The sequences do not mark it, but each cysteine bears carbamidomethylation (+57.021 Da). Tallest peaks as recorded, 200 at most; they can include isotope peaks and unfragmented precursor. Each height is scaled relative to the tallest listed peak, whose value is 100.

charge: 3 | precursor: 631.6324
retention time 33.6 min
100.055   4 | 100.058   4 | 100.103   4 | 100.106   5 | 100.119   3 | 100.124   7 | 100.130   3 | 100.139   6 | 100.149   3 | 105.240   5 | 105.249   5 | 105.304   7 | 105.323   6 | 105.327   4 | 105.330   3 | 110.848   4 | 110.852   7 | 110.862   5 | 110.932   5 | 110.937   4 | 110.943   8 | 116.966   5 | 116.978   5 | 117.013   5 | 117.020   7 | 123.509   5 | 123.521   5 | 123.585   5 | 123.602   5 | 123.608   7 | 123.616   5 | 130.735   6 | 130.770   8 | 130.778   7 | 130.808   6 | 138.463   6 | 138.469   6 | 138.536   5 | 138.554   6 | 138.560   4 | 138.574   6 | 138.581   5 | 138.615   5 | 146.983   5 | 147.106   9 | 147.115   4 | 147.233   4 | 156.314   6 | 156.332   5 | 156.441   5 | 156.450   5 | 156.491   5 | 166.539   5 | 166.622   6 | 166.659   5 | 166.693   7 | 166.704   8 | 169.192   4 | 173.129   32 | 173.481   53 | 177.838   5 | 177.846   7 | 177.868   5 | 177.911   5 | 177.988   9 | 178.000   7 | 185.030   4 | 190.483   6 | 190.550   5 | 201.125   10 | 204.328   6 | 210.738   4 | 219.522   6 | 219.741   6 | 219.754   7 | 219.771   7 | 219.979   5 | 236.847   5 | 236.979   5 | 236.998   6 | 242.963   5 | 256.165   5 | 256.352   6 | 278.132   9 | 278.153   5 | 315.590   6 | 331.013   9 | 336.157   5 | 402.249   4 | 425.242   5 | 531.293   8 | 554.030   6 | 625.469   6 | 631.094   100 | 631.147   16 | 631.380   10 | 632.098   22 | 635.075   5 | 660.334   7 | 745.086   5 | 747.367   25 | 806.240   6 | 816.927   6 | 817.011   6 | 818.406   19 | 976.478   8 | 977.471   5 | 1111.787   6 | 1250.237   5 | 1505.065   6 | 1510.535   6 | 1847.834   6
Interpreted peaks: 402.249 = y3 +INR; 531.293 = y4 +E; 660.334 = y5 +E; 747.367 = y6 +S; 818.406 = y7 +A; 976.478 = y9 +SA; 201.125 = b2 +SI; 173.129 = a2
First choice: SIATASEEQSAASEEINR, probability 90%
PTMs: none; Elemental formula: C75H125N23O34; Share of listed intensity explained: 13%; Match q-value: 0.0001; Measured neutral mass: 1891.875 Da

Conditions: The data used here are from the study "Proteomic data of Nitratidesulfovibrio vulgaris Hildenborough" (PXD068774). The biological material was derived from Nitratidesulfovibrio vulgaris str. Hildenborough. Recorded for this sample: strain: Hildenborough DSM 644; material: whole cell pellet; treatment: no sulfamethoxazole; dose: 0 µM; medium: hydrogen, acetate, sulfate; time: day 31, late stationary phase; extract: tryptic digest of crude extract. Peptides were produced with trypsin as the protease. Precursors were fragmented using HCD; instrument: Orbitrap Fusion.